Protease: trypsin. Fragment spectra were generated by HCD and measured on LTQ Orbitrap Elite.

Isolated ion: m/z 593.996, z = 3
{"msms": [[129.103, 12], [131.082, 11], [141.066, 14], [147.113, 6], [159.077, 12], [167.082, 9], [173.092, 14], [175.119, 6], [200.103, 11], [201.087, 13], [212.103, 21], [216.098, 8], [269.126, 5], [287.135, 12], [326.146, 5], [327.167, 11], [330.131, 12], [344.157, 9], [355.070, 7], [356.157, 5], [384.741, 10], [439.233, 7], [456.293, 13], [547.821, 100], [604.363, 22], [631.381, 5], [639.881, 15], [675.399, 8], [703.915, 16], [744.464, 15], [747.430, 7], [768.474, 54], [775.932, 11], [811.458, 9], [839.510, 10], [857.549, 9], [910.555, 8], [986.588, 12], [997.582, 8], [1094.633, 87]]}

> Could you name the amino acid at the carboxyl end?
Residue: arginine (R).

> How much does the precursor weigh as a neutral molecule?
In daltons, 1778.966, from (m/z − 1.00728) × 3.

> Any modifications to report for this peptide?
No, none.

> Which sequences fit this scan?
GTAGSGAALPSAAPSKPALR (0.99)

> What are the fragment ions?
131.082	a2
141.066	b2-H2O
159.077	b2
173.092	internal-TA
175.119	y1
200.103	internal-GAA
212.103	b3-H2O
216.098	internal-AGS
269.126	b4-H2O
287.135	b4
327.167	internal-PSAA
356.157	b5-H2O
384.741	y7++
456.293	y4
547.821	y11++
604.363	y12++
639.881	y13++
675.399	y14++
703.915	y15++
747.430	y16++
768.474	y7
775.932	y17++
811.458	y18++
839.510	y8
910.555	y9
997.582	y10
1094.633	y11

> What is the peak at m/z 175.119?
mz=175.119; ion=y1; description=the last residue (R), charge 1+